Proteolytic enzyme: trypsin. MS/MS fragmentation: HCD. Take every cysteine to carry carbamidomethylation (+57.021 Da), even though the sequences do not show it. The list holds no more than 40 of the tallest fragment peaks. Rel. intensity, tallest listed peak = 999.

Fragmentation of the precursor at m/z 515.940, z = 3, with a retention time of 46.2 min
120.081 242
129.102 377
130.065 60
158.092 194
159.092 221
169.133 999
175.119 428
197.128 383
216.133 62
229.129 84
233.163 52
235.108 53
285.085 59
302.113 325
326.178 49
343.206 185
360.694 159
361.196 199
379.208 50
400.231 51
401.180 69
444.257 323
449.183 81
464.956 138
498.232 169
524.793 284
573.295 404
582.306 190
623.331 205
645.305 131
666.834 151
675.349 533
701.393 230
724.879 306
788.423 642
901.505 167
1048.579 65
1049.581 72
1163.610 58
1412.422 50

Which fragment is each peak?
175.119 (y1 +R) | 343.206 (y3 +PA) | 444.257 (y4 +T) | 573.295 (y5 +E) | 701.393 (y6 +K) | 788.423 (y7 +S) | 901.505 (y8 +L) | 1048.579 (y9 +F) | 524.793 (y9++) | 1163.610 (y10 +D) | 582.306 (y10++) | 675.349 (y11++ +W) | 724.879 (y12++ +V) | 197.128 (b2 +PV) | 498.232 (b4 +WD) | 645.305 (b5 +F) | 158.092 (y1-NH3) | 229.129 (y2-NH3) | 326.178 (y3-NH3) | 666.834 (y11-NH3++) | 169.133 (a2) | 216.133 (internal-SK) | 302.113 (internal-WD) | 401.180 (internal-VWD) | 449.183 (internal-WDF) | 120.081 (imm. F) | 159.092 (imm. W) | 1049.581 (y9 iso1)

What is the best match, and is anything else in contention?
PVWDFLSKETPAR - 99%

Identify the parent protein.
Probable E3 ubiquitin-protein ligase DTX3 (DTX3, Q8N9I9), residues 24 to 36.

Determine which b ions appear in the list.
b2, b4 and b5.

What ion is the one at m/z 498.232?
The identity of the m/z 498.232 peak is b4: the first 4 residues (PVWD), charge 1+.

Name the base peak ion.
The ion a2 gives the peak at m/z 169.133; it corresponds to the first 2 residues (PV), charge 1+, minus CO.